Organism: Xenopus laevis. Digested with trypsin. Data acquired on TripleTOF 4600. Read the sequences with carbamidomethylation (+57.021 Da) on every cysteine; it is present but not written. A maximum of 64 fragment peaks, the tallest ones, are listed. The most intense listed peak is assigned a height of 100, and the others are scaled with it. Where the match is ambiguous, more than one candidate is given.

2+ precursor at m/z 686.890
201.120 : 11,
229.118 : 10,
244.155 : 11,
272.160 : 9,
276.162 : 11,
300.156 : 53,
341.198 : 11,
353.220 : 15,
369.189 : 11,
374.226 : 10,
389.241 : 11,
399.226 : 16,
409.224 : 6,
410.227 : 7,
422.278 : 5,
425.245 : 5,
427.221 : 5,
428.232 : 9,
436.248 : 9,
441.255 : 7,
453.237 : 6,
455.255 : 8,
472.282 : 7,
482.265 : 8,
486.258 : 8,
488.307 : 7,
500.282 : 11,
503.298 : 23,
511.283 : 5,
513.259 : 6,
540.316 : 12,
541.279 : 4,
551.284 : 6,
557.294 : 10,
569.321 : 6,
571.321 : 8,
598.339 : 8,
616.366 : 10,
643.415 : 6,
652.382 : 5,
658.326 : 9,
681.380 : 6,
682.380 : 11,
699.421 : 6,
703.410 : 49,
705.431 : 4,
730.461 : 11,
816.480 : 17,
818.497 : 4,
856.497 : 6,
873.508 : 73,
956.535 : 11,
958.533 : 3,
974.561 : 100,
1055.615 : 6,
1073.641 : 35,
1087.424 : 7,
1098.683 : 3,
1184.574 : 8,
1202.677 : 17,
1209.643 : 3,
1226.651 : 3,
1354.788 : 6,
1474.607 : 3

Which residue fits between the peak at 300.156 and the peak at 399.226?
The distance between the peaks is 99.070, which fits the residue mass of valine (V), 99.068.

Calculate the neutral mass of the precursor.
Subtract 1.00728 from the m/z and multiply the result by 2: 1371.765 Da.

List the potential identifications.
GIEVTGISLNLEK - secure, 99%

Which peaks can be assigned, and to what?
229.118 (internal-EV) | 272.160 (a3) | 300.156 (b3) | 389.241 (y3) | 399.226 (b4) | 482.265 (b5-H2O) | 486.258 (y4-NH3) | 557.294 (b6) | 616.366 (y5) | 703.410 (y6) | 816.480 (y7) | 873.508 (y8) | 956.535 (y9-H2O) | 974.561 (y9) | 1055.615 (y10-H2O) | 1073.641 (y10) | 1202.677 (y11) | 1209.643 (b12-NH3) | 1226.651 (b12)